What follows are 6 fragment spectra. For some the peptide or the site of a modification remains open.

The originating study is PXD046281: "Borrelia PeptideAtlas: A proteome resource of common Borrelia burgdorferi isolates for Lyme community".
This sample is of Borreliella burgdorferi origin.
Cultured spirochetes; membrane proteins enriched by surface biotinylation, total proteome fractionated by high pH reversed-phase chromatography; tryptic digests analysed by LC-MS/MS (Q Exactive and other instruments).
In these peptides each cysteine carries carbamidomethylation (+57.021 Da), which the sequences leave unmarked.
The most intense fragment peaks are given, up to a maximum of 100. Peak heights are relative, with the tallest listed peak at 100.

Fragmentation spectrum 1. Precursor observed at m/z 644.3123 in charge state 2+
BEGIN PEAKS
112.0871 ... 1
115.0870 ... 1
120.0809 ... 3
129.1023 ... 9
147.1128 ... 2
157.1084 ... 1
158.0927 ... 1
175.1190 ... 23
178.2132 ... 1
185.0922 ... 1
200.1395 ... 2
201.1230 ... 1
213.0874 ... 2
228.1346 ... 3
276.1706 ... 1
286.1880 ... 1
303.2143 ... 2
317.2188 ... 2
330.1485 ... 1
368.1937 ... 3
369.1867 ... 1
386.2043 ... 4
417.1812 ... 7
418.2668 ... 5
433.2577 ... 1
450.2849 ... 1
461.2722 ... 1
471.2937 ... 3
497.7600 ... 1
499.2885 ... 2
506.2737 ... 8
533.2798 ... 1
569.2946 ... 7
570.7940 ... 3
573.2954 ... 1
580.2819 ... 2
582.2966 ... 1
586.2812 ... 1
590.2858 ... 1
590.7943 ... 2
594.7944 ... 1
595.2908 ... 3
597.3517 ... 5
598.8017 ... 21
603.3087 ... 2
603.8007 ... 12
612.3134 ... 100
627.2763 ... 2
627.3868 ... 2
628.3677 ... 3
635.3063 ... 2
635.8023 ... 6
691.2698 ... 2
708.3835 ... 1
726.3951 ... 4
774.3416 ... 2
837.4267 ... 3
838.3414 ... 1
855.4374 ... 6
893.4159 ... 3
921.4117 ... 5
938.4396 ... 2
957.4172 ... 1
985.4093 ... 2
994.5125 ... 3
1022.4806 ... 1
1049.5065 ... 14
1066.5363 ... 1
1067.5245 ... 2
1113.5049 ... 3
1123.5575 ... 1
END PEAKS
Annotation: 175.12 is y1, 303.21 is y2, 450.28 is y3, 597.35 is y4, 726.40 is y5, 855.44 is y6, 506.27 is y7^2, 570.79 is y8^2, 691.27 is b5, 838.34 is b6, 985.41 is b7, 1113.50 is b8, 157.11 is y1-18, 158.09 is y1-17, 286.19 is y2-17, 433.26 is y3-17, 708.38 is y5-18, 837.43 is y6-18, 994.51 is y7-17, 497.76 is y7-17^2, 1123.56 is y8-17, 213.09 is b2-64, 369.19 is b3-64, 627.28 is b5-64, 774.34 is b6-64, 921.41 is b7-64, 1049.51 is b8-64, 957.42 is a7, 612.31 is precursor-64^2, 635.31 is precursor-18^2, 635.80 is precursor-17^2, 112.09 is imm R-17, 120.08 is imm F
What it could be:
1) M[Oxidation]EREEFFKR (99%)
PTMs: oxidation on M1 | Elemental formula: C56H86N16O17S | Calculated monoisotopic mass: 1286.6078 Da | Bond coverage: 8 of 8 | Residues the ladder does not order: none

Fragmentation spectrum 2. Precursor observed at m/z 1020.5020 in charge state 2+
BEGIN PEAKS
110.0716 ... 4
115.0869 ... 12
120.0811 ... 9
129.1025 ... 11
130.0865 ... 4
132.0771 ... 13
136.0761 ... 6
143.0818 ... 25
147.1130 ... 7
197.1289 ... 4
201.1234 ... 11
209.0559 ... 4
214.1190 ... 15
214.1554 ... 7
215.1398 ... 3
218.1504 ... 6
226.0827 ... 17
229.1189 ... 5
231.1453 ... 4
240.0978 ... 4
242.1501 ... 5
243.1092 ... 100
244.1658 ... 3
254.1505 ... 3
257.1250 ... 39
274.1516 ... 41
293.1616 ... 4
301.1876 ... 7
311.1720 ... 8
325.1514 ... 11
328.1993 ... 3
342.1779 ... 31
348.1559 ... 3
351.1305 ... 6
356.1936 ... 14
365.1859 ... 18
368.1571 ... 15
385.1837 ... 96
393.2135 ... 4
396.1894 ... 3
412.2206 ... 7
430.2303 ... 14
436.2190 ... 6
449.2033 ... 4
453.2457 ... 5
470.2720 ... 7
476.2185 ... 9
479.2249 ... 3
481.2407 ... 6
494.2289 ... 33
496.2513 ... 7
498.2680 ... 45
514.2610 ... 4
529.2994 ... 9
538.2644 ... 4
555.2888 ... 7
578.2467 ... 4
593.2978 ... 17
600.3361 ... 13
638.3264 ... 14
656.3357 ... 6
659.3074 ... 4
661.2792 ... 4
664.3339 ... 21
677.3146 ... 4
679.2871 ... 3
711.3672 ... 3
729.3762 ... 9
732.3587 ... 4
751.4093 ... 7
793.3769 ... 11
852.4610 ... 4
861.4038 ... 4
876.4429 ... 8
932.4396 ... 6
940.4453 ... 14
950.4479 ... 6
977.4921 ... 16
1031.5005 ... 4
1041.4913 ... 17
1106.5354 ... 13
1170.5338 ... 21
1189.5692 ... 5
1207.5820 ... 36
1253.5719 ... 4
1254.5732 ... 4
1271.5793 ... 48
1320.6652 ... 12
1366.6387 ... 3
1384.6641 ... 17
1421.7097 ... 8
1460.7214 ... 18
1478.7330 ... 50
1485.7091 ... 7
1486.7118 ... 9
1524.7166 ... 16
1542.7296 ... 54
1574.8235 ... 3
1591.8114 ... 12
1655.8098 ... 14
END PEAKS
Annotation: 147.11 is y1, 218.15 is y2, 365.19 is y3, 494.23 is y4, 593.30 is y5, 664.33 is y6, 793.38 is y7, 940.45 is y8, 1041.49 is y9, 1170.53 is y10, 1271.58 is y11, 1384.66 is y12, 1485.71 is y13, 1542.73 is y14, 1655.81 is y15, 129.10 is y1-18, 130.09 is y1-17, 201.12 is y2-17, 301.19 is y3-64, 348.16 is y3-17, 430.23 is y4-64, 476.22 is y4-18, 529.30 is y5-64, 600.34 is y6-64, 729.38 is y7-64, 876.44 is y8-64, 977.49 is y9-64, 1106.54 is y10-64, 1207.58 is y11-64, 1253.57 is y11-18, 1320.67 is y12-64, 1421.71 is y13-64, 1478.73 is y14-64, 1524.72 is y14-18, 1591.81 is y15-64, 229.12 is a2, 197.13 is int. TL-18, 214.16 is int. QI-28, 215.14 is int. TL, 242.15 is int. QI, 449.20 is int. TFEA, 120.08 is imm F, 1254.57 is y11-18+i, 1486.71 is y13+i
What it could be:
1) [Acetyl]-VN[Deamidated]QIGTLTETFEAVEM[Oxidation]AK (98%)
PTMs: acetylation on the N-terminus, deamidation on N2 and oxidation on M16 | Elemental formula: C88H142N20O33S | Calculated monoisotopic mass: 2038.9769 Da | Bond coverage: 15 of 17 | Residues the ladder does not order: V1-Q3

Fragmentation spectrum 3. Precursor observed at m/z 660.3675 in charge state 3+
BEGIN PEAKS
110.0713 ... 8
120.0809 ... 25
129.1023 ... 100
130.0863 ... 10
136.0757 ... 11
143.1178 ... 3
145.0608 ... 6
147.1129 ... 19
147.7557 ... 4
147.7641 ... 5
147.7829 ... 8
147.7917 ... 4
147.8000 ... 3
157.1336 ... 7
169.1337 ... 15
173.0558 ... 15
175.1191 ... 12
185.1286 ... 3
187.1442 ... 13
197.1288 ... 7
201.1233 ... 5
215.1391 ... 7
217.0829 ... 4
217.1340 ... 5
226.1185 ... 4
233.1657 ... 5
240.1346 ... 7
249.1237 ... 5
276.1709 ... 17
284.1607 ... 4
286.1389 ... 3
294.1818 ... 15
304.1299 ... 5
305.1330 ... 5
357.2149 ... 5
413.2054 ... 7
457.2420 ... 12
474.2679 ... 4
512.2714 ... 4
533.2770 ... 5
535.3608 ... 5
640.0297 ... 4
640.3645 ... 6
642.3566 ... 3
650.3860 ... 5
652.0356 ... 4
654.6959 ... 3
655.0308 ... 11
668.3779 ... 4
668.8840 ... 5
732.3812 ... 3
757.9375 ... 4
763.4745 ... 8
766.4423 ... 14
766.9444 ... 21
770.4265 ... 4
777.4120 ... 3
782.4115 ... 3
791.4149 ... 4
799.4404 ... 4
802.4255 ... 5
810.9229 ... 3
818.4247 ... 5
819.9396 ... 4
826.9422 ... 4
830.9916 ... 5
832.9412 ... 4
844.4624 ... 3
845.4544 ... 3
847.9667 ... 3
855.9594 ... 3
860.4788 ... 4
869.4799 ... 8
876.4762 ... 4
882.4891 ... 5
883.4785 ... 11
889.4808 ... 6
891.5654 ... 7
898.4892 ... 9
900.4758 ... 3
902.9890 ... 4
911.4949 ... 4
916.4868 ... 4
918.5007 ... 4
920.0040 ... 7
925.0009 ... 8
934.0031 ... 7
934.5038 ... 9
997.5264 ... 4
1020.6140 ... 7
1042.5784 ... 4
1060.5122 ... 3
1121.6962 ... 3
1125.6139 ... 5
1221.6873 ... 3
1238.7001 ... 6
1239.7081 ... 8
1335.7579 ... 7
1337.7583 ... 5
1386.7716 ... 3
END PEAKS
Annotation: 147.11 is y1, 294.18 is y2, 535.36 is y4, 650.39 is y5, 763.47 is y6, 891.57 is y7, 1020.61 is y8, 1335.76 is y11, 668.38 is y11^2, 766.44 is y13^2, 916.49 is b15^2, 129.10 is y1-18, 130.09 is y1-17, 276.17 is y2-18, 757.94 is y13-17^2, 777.41 is b13-18^2, 120.08 is imm F, 668.88 is y11^2+i, 766.94 is y13^2+i
What it could be:
1) [Acetyl]-EFKPVSEVEKLDKIFK selected as M+1 (99%)
PTMs: acetylation on the N-terminus | Elemental formula: C93H148N20O27 | Calculated monoisotopic mass: 1977.0823 Da | Bond coverage: 9 of 15 | Residues the ladder does not order: E1-K3, P4-V5, S6-V8, K13-I14

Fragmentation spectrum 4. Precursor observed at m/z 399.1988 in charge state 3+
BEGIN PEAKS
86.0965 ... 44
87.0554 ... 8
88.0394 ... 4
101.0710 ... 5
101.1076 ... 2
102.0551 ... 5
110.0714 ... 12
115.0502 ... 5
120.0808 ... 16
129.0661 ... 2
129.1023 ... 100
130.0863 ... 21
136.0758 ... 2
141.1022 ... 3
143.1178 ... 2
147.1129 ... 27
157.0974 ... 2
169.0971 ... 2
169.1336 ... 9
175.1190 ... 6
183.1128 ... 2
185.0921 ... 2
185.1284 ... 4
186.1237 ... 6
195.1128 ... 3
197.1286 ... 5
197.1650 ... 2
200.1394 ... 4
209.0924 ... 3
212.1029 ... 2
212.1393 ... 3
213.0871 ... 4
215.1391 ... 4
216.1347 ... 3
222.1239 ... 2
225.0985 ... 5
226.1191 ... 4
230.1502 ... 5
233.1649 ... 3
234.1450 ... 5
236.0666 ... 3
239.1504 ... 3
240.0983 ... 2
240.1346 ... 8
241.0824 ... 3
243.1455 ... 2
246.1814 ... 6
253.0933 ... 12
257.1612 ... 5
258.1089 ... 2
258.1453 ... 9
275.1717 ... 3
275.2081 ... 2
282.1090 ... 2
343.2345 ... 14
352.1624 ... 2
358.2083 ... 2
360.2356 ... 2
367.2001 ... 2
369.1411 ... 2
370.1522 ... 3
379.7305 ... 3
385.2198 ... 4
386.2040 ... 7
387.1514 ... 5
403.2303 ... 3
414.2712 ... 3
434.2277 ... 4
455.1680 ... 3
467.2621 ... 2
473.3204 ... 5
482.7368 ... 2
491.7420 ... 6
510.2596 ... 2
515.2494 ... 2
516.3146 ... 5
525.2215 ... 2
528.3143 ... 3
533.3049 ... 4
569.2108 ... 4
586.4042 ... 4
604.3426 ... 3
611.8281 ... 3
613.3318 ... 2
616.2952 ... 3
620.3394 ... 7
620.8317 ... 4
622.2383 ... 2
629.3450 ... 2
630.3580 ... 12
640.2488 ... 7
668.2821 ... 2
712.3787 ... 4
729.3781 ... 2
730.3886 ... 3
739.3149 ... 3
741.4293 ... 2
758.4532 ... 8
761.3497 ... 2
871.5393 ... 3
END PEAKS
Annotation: 147.11 is y1, 246.18 is y2, 343.23 is y3, 414.27 is y4, 528.31 is y5, 730.39 is y6, 434.23 is y7^2, 491.74 is y8^2, 115.05 is b2, 668.28 is b6, 129.10 is y1-18, 130.09 is y1-17, 482.74 is y8-18^2, 87.06 is a2, 186.12 is a3, 352.16 is int. VDH, 455.17 is int. DHW[Oxidation], 525.22 is int. HW[Oxidation]NA, 569.21 is int. DHW[Oxidation]N, 88.04 is imm D, 101.11 is imm K, 110.07 is imm H
What it could be:
1) GGVDHW[Oxidation]NAPVK (99%)
PTMs: oxidation on W6 | Elemental formula: C53H78N16O16 | Calculated monoisotopic mass: 1194.5782 Da | Bond coverage: 9 of 10 | Residues the ladder does not order: none

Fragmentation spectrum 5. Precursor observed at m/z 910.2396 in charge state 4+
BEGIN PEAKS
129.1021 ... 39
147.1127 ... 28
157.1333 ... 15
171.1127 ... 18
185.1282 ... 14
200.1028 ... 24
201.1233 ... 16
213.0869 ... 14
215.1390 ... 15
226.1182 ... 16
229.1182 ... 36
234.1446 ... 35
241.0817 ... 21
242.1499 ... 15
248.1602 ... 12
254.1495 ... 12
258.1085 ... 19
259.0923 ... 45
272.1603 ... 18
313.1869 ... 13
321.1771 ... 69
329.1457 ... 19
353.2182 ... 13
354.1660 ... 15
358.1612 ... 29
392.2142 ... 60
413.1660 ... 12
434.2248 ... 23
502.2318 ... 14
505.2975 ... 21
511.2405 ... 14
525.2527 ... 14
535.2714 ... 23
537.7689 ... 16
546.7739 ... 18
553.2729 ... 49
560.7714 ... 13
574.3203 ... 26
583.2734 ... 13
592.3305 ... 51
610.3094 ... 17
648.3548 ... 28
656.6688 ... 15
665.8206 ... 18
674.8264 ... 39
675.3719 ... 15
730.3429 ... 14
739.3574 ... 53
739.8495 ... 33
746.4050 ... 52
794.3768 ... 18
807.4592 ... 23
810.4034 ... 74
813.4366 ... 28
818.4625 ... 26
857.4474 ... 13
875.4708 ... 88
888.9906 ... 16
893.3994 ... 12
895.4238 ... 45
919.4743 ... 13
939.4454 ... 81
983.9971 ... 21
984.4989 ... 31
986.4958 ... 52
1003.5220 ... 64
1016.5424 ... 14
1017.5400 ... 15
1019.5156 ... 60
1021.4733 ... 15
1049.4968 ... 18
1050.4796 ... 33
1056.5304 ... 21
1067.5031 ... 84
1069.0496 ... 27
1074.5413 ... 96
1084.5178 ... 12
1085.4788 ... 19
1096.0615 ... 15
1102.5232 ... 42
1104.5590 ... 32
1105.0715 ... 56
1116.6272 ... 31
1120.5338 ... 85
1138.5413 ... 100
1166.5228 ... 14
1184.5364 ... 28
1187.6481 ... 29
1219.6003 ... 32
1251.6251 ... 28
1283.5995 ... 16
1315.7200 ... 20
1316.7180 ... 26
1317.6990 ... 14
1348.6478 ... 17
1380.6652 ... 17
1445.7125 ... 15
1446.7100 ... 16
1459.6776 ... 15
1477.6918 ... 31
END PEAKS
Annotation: none
What it could be: no confident match

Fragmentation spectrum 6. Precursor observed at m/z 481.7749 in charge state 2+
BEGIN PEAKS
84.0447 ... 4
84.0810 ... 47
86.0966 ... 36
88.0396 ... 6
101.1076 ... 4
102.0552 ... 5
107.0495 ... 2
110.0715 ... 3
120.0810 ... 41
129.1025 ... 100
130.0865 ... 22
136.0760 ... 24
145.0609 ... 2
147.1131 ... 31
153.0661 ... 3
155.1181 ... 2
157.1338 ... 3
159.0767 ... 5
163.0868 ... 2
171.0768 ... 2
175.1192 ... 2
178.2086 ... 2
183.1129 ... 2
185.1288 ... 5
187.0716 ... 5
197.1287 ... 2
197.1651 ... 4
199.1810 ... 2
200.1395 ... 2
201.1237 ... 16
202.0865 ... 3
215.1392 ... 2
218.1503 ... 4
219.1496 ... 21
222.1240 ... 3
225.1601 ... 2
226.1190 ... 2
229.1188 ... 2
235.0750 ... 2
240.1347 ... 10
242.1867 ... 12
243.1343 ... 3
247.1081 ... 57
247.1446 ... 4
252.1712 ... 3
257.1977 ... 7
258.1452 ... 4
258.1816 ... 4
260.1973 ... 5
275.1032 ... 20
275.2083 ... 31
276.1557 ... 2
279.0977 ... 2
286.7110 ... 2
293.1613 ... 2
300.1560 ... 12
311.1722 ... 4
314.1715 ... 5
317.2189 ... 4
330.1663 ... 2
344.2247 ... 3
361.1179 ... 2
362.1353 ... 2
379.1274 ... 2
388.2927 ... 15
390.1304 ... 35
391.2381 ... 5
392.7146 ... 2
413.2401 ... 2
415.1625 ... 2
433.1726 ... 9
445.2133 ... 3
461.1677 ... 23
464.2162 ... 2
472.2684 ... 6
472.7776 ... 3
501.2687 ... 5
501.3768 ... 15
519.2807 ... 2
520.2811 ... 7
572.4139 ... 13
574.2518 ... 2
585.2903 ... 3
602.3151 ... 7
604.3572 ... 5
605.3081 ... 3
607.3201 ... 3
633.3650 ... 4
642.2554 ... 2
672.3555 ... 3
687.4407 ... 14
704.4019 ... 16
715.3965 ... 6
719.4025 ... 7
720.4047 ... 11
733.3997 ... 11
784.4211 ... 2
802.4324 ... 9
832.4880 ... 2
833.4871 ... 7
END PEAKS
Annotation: 147.11 is y1, 275.21 is y2, 388.29 is y3, 501.38 is y4, 572.41 is y5, 286.71 is y5^2, 687.44 is y6, 344.22 is y6^2, 275.10 is b2, 390.13 is b3, 461.17 is b4, 574.25 is b5, 129.10 is y1-18, 130.09 is y1-17, 257.20 is y2-18, 258.18 is y2-17, 832.49 is y7-18, 84.04 is a1, 247.11 is a2, 362.14 is a3, 433.17 is a4, 472.27 is precursor-18^2, 157.13 is int. AL-28, 159.08 is int. DA-28, 185.13 is int. AL, 187.07 is int. DA, 242.19 is int. IK, 279.10 is int. YD, 300.16 is int. DAL, 413.24 is int. DALI, 84.08 is imm K-17, 86.10 is imm L/I, 88.04 is imm D, 101.11 is imm K, 102.06 is imm E, 136.08 is imm Y, 472.78 is precursor-18^2+i, 833.49 is y7-18+i
What it could be:
1) [Glu->pyro-Glu]-EYDALIKK selected as M+1 (99%)
PTMs: cyclisation to pyroglutamate on the N-terminus | Elemental formula: C45H72N10O13 | Calculated monoisotopic mass: 960.5280 Da | Bond coverage: 6 of 7 | Residues the ladder does not order: E1-Y2